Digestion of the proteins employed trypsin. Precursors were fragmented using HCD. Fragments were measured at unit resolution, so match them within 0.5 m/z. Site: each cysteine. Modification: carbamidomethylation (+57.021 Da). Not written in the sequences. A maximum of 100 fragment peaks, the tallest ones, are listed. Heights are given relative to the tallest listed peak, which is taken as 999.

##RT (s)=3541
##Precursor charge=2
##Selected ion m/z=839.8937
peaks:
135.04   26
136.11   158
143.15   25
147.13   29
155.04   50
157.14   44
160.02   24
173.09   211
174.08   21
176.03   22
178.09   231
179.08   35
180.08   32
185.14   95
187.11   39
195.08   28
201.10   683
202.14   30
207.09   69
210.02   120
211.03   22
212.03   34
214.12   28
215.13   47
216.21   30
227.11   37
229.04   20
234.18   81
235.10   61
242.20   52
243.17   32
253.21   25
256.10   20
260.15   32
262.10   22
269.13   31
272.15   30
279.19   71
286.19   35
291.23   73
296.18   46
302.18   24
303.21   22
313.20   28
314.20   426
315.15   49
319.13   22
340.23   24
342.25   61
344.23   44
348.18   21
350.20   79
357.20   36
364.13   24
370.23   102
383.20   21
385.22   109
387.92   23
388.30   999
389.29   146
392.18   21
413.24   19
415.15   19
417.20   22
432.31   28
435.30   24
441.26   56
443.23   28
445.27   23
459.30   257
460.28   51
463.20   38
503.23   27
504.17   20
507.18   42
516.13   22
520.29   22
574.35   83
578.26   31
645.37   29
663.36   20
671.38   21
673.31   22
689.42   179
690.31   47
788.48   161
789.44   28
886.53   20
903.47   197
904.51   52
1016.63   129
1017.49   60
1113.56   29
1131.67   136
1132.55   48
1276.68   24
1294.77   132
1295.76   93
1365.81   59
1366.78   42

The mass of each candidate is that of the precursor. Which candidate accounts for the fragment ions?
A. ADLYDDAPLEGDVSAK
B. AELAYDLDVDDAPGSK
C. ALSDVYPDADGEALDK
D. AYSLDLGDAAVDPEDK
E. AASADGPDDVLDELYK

AELAYDLDVDDAPGSK, labeled B. Number of matched b and y ions: 5 for A, 17 for B, 5 for C, 6 for D and 3 for E.

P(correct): 99%
Peak identities:
immonium Y	136.11
y1	147.13
a2	173.09
b2	201.10
y2	234.18
a3	286.19
y3	291.23
b3-H2O	296.18
b3	314.20
a4	357.20
y4-H2O	370.23
b4	385.22
y4	388.30
y4 13C	389.29
y5-H2O	441.26
y5	459.30
y5 13C	460.28
a5	520.29
y6	574.35
b6-H2O	645.37
b6	663.36
y7-H2O	671.38
y7	689.42
y7 13C	690.31
y8	788.48
y8 13C	789.44
y9-NH3	886.53
y9	903.47
y9 13C	904.51
y10	1016.63
y10 13C	1017.49
y11-H2O	1113.56
y11	1131.67
y11 13C	1132.55
y12-H2O	1276.68
y12	1294.77
y12 13C	1295.76